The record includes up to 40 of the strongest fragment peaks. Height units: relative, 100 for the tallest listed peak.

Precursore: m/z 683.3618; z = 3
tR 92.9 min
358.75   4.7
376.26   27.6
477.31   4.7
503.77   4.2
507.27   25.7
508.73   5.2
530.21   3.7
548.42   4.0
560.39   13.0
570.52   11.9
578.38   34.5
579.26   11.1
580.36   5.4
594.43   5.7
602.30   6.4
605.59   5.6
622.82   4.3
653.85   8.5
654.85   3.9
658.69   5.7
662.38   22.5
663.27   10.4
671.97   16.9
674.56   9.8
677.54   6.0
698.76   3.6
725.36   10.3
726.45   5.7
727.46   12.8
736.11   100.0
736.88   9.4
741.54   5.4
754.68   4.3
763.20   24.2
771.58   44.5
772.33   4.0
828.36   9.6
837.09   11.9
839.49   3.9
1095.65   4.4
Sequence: [TMT6plex]-VLYATSC[Carbamidomethyl]ANNFAMK[TMT6plex]
Certainty: 99%
PTMs: a TMT 6/10/11-plex tag on the N-terminus, carbamidomethylation on C7 and a TMT 6/10/11-plex tag on K14 | Elemental formula: C85[13C]8H148N20[15N]2O25S2 | Theoretical neutral mass: 2047.0636 Da | Matched intensity: 65% | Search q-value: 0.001 | From protein: DNA polymerase epsilon subunit 3 (POLE3, Q9NRF9) | Position in protein: 45-58 | Species: Homo sapiens | Specificity: one end was not made by the enzyme
Interpreted peaks: 736.11 (b11^2) | 771.58 (b12^2) | 578.38 (y3) | 376.26 (y1) | 507.27 (y2) | 662.38 (b10^2) | 560.39 (y3-H2O) | 837.09 (b13^2) | 579.26 (y3+i) | 725.36 (y4) | 828.36 (b13-H2O^2 or b13-NH3^2) | 726.45 (y4+i) | 477.31 (y6^2) | 1095.65 (b8) | 548.42 (b8^2) | 839.49 (y5)

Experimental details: The material is from Homo sapiens. Experimental condition: fraction: 5. Proteolytic enzyme: trypsin. MS/MS on Orbitrap Fusion Lumos, fragmentation by CID. Fragment m/z values are accurate only to about 0.5.